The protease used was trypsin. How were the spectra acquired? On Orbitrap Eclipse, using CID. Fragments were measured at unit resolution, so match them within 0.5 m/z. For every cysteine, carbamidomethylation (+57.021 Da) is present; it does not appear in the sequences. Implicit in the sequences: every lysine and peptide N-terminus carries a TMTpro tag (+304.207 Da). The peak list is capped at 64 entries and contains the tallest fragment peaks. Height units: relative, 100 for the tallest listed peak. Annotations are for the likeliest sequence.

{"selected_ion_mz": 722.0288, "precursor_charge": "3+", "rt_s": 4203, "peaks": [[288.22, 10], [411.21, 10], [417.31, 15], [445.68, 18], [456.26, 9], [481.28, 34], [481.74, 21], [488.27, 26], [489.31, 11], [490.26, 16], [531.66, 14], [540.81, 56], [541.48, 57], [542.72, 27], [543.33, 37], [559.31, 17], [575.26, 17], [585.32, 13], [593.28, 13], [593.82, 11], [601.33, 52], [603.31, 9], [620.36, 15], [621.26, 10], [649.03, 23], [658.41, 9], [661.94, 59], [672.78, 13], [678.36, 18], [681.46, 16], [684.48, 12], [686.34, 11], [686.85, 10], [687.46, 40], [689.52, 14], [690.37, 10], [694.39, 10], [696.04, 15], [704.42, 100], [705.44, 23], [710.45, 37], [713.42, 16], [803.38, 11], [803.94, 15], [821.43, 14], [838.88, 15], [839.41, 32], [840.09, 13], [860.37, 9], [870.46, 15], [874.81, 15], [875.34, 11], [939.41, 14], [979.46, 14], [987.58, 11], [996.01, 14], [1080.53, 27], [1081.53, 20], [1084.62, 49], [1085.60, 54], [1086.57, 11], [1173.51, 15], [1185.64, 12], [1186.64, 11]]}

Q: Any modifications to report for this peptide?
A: No modification to report.

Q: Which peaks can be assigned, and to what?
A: 288.22 is y2 | 417.31 is y3 | 488.27 is y4 | 489.31 is y4 iso1 | 540.81 is b9++ | 559.31 is y5 | 593.28 is y11++ or a4 | 603.31 is b4-H2O | 658.41 is y6 | 672.78 is y13++ | 689.52 is b12++ | 803.38 is b14++ or b6-H2O | 821.43 is b6 | 838.88 is b15++ | 874.81 is b16++ | 979.46 is b8 | 987.58 is y9 | 1080.53 is b9 | 1081.53 is b9 iso1 | 1084.62 is y10 | 1185.64 is y11 | 1186.64 is y11 iso1

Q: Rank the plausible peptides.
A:
* DGSGEASATPAEEVAAEIR, probability 99%